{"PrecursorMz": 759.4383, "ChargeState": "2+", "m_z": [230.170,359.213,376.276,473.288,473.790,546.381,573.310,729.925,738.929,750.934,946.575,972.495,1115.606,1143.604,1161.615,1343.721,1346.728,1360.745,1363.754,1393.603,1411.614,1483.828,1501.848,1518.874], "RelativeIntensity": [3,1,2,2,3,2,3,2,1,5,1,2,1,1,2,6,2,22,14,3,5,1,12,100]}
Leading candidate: [+229.1629]-EVDRNEGLK[+229.1629], 90%
Modified residues: a TMT 6/10/11-plex tag on the N-terminus and a TMT 6/10/11-plex tag on K9; Calculated monoisotopic mass: 1516.8615 Da; Error: +0.4 ppm; Species: Mus musculus; Order taken from the database: V2-D3, R4-E6, G7-L8
Fragment annotation: 230.170: whole tag; 359.213: b1; 376.276: y1; 473.288: y6^2; 546.381: y3; 573.310: b3; 972.495: b6

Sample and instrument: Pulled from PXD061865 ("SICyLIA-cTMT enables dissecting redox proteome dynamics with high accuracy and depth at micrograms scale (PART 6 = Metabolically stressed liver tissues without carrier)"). Organism(s): Mus musculus. Sample conditions: strain: C57BL/6J background; material: liver; tmt channels: wild type and ob/ob mouse livers. Peptides were produced with trypsin as the protease. Acquired on Orbitrap Fusion Lumos. Processing: isotope clusters collapsed and converted to charge 1; other peaks left as measured.